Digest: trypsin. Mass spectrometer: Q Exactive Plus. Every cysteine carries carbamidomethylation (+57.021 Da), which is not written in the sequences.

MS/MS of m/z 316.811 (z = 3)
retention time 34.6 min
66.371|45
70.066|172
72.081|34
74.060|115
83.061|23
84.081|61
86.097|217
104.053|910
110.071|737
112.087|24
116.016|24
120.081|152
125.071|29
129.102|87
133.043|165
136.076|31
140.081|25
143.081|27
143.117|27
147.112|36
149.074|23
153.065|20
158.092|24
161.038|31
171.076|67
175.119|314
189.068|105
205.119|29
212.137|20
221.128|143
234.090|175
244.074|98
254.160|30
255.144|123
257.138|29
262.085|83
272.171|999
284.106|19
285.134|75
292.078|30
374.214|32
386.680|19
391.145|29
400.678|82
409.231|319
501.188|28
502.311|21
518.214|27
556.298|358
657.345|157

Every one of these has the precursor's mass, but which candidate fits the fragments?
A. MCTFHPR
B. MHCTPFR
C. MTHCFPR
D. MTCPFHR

It's A: MCTFHPR. The b and y ions that match come to 7 for A, 1 for B, 2 for C and 2 for D.

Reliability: 99%
Ions assigned:
70.066  immonium P
74.060  immonium T
104.053  immonium M
110.071  immonium H
112.087  immonium R-NH3
120.081  immonium F
133.043  immonium C(cam)
158.092  y1-NH3
175.119  y1
205.119  y3(2+)
234.090  int. CT-CO
244.074  int. CT-H2O
254.160  y2-H2O
255.144  y2-NH3
257.138  int. FH-CO
262.085  int. CT
272.171  y2
285.134  int. FH
292.078  b2
400.678  y6-NH3(2+)
409.231  y3
556.298  y4
657.345  y5